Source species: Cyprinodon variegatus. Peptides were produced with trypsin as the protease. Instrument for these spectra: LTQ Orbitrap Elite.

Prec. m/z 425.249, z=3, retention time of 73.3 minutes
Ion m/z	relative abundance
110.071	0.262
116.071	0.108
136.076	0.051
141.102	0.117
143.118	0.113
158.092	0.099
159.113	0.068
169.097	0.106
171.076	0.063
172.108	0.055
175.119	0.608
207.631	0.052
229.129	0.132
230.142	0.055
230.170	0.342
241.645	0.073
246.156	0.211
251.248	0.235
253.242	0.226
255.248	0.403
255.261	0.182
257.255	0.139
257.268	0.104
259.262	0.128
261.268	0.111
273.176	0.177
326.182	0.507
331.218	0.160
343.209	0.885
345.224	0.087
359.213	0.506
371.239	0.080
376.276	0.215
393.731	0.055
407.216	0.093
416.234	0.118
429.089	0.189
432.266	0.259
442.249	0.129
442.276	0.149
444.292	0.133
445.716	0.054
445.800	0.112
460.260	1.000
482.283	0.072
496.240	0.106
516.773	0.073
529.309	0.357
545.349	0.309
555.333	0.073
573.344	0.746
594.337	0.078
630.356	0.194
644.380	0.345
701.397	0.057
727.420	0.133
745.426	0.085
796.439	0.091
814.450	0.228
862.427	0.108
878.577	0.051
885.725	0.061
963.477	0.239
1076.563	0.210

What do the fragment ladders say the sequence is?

In neutral form, the 3+ precursor at m/z 425.249 has a mass of 1272.725 Da.

From a start of water plus a proton (19.018), the y ions read from the C-terminal end:
y1 175.119: +156.101 = R
y2 246.156: +71.037 = A
y3 343.209: +97.053 = P
y4 442.276: +99.067 = V
y5 529.309: +87.033 = S
y6 630.356: +101.047 = T
y7 701.397: +71.041 = A
Final y -> MH+: 572.34 = residues not identified by this step

Series: b; read from: N-terminus; start: a proton (1.007):
b1 359.213: +358.206 = E with the terminal +229.16
b2 460.260: +101.047 = T
b3 573.344: +113.084 = L/I
b4 644.380: +71.036 = A
b5 745.426: +101.046 = T

The match is the peptide [+229.1629]-ETLATSVPAR. Its calculated mass is 1272.724 Da. Telling L from I takes more than these masses.

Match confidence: 99%
Peak assignments: 141.102 -> int PA-CO, 158.092 -> y1-NH3+, 169.097 -> int PA, 172.108 -> y3++, 175.119 -> y1+, 229.129 -> y2-NH3+, 230.170 -> cleaved tag, 246.156 -> y2+, 326.182 -> y3-NH3+, 331.218 -> a1+, 343.209 -> y3+, 359.213 -> b1+, 432.266 -> a2+, 442.249 -> b2-H2O+, 442.276 -> y4+, 460.260 -> b2+, 529.309 -> y5+, 545.349 -> a3+, 555.333 -> b3-H2O+, 573.344 -> b3+, 630.356 -> y6+, 644.380 -> b4+, 701.397 -> y7+, 727.420 -> b5-H2O+, 745.426 -> b5+, 814.450 -> b6-H2O+